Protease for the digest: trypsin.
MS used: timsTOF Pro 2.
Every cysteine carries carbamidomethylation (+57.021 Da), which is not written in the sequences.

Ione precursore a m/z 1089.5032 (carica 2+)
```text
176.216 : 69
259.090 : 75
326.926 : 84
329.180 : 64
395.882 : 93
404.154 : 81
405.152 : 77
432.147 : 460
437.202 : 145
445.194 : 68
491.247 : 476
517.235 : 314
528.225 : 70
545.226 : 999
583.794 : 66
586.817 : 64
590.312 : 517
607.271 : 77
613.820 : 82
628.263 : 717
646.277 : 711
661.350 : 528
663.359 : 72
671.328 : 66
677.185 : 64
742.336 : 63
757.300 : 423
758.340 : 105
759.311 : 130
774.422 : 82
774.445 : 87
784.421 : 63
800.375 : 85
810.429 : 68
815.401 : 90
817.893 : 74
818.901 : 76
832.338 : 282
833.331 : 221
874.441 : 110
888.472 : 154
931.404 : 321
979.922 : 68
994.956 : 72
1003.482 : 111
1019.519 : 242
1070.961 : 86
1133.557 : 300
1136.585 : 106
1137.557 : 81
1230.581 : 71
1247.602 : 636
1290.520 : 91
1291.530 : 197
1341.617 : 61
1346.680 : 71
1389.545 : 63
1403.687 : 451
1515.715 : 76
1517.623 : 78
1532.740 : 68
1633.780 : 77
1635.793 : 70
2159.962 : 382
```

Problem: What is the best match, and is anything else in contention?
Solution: (+42.01)-MEEITEGVNNMNLAVDTQK 99%

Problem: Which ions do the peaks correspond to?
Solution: 259.090 [int EE] | 404.154 [a3+] | 432.147 [b3+] | 491.247 [y4+] | 517.235 [a4+] | 545.226 [b4+] | 590.312 [y5+] | 628.263 [b5-H2O+] | 646.277 [b5+] | 661.350 [y6+] | 757.300 [b6-H2O+] | 774.445 [y7+] | 832.338 [b7+] | 888.472 [y8+] | 931.404 [b8+] | 1019.519 [y9+] | 1133.557 [y10+] | 1230.581 [y11-NH3+] | 1247.602 [y11+] | 1290.520 [b11+] | 1346.680 [y12+] | 1403.687 [y13+] | 1515.715 [y14-NH3+] | 1532.740 [y14+] | 1633.780 [y15+]

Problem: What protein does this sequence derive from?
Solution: Alba DNA/RNA-binding protein (IRP5, Q9LP53), residues 1 to 19.

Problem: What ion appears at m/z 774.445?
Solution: Peak m/z 774.445 -> y7+: the last 7 residues (LAVDTQK), charge 1+.